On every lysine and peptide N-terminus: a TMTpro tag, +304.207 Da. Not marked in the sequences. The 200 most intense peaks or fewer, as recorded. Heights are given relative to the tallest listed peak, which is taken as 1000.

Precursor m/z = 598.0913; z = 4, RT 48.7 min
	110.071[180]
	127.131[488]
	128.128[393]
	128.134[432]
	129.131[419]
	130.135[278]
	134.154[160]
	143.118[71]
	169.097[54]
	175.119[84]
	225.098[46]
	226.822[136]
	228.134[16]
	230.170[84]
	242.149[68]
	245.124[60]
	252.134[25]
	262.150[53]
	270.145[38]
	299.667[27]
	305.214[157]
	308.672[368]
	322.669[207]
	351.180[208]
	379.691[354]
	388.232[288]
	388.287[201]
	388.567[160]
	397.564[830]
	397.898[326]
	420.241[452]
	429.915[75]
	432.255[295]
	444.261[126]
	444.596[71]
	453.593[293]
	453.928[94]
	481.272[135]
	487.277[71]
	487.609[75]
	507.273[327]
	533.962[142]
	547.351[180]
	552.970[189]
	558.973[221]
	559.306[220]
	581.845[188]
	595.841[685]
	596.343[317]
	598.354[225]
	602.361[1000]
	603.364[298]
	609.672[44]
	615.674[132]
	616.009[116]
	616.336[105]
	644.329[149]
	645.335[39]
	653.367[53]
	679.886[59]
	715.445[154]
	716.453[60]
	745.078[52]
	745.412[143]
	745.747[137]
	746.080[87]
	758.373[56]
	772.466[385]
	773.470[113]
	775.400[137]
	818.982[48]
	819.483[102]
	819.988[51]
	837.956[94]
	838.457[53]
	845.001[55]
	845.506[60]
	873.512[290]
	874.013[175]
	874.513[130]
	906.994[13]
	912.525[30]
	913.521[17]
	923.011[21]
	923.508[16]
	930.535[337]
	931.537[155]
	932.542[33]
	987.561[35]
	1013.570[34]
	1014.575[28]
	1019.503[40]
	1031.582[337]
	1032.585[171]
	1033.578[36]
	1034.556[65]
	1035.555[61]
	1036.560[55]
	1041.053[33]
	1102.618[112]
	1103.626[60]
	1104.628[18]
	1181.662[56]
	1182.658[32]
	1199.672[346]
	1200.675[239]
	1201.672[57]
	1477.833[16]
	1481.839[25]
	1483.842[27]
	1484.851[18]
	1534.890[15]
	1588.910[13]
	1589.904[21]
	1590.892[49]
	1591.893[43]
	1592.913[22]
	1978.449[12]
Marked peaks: 175.12 [y1 +R], 262.15 [y2 +S], 432.26 [y4 +AV], 602.36 [y6 +GL], 715.45 [y7 +I], 772.47 [y8 +G], 873.51 [y9 +T], 930.54 [y10 +G], 1031.58 [y11 +T], 1102.62 [y12 +A], 1199.67 [y13 +P], 845.00 [y15^2 +GK], 420.24 [b1 +D], 507.27 [b2 +S], 644.33 [b3 +H], 322.67 [b3^2], 351.18 [b4^2 +G], 758.37 [b5 +G], 379.69 [b5^2], 595.84 [b6^2 +K], 397.56 [b6^3], 429.92 [b7^3 +P], 679.89 [b8^2 +A], 453.59 [b8^3], 487.28 [b9^3 +T], 837.96 [b12^2 +GTG], 558.97 [b12^3], 923.01 [b14^2 +IG], 615.67 [b14^3], 653.37 [b15^3 +L], 245.12 [y2-NH3], 912.53 [y10-H2O], 1013.57 [y11-H2O], 1181.66 [y13-H2O], 616.34 [a3], 169.10 [int(PA)], 225.10 [int(SH)], 228.13 [int(GIG)], 242.15 [int(GLA)], 252.13 [int(PAT-H2O)], 270.15 [int(PAT)], 547.35 [int(GGK)], 110.07 [imm H], 305.21 [tag ion], 127.13 [tag reporter], 128.13 [tag reporter], 128.13 [tag reporter], 129.13 [tag reporter], 130.14 [tag reporter], 134.15 [tag reporter], 397.90 [b6^3 iso1], 453.93 [b8^3 iso1], 487.61 [b9^3 iso1], 559.31 [b12^3 iso1], 596.34 [b6^2 iso1], 603.36 [y6 iso1], 616.01 [b14^3 iso1], 645.34 [b3 iso1], 716.45 [y7 iso1], 773.47 [y8 iso1], 838.46 [b12^2 iso1], 845.51 [y15^2 iso1], 874.51 [y9 iso1], 913.52 [y10-H2O iso1], 923.51 [b14^2 iso1], 931.54 [y10 iso1], 932.54 [y10 iso2], 1014.58 [y11-H2O iso1], 1032.59 [y11 iso1], 1103.63 [y12 iso1], 1104.63 [y12 iso2], 1182.66 [y13-H2O iso1], 1200.68 [y13 iso1], 1201.67 [y13 iso2]
ID: DSHGGKPATGTGIGLAVSR
Reliability: almost certain, 99%
Error: -0.4 ppm
Share of listed intensity explained: 77%
Neutral mass: 2388.336 Da
Order not shown by the fragments: A16-V17

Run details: The proteins were cleaved with trypsin. The instrument used was Orbitrap Fusion Lumos.